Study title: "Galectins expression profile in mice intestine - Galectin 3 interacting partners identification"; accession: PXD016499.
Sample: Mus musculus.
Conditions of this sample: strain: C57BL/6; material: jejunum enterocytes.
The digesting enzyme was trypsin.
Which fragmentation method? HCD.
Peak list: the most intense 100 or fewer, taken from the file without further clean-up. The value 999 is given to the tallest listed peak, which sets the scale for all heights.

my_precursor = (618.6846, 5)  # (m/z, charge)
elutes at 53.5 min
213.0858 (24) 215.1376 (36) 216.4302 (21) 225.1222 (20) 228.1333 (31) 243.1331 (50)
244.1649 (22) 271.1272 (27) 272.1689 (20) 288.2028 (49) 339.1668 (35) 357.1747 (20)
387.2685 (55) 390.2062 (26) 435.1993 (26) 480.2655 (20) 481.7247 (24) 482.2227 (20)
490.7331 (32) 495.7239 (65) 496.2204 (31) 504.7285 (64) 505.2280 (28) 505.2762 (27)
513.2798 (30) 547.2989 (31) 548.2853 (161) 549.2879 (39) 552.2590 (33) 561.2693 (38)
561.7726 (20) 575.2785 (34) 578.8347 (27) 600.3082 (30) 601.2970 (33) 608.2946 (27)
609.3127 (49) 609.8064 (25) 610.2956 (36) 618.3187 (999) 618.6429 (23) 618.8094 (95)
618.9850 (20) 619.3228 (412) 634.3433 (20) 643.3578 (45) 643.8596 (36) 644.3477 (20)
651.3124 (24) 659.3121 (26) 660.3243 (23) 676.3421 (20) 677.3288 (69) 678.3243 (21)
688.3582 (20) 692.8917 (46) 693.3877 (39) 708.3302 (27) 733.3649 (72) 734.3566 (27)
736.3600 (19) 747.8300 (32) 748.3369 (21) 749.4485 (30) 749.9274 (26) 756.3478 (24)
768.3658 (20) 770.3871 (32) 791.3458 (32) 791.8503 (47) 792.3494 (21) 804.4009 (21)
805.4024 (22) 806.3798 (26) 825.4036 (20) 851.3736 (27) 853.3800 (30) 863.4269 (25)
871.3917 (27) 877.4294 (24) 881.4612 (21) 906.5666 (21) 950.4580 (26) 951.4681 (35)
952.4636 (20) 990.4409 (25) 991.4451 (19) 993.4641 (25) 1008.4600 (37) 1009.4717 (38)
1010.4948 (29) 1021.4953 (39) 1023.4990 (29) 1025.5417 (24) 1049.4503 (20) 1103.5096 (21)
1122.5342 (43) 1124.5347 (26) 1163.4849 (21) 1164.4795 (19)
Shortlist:
1. EGGHIVYDHLPTPSSPHESEN[Deamidated]EEC[Carbamidomethyl]VRI | 0.25
2. something else | 0.75
Explained peaks: 288.2028 [y2 +RI]; 387.2685 [y3 +V]; 547.2989 [y4 +C[Carbamidomethyl]]; 676.3421 [y5 +E]; 805.4024 [y6 +E]; 1049.4503 [y8 +EN[Deamidated]]; 871.3917 [b8]; 1008.4600 [b9 +H]; 504.7285 [b9^2+]; 561.2693 [b10^2+ +L]; 609.8064 [b11^2+ +P]; 660.3243 [b12^2+ +T]; 659.3121 [y5-17]; 853.3800 [b8-18]; 990.4409 [b9-18]; 495.7239 [b9-18^2+]; 1103.5096 [b10-18]; 552.2590 [b10-18^2+]; 651.3124 [b12-18^2+]; 513.2798 [int. HIVY]; 505.2280 [b9^2+ isotope]; 561.7726 [b10^2+ isotope]; 991.4451 [b9-18 isotope]; 1009.4717 [b9 isotope]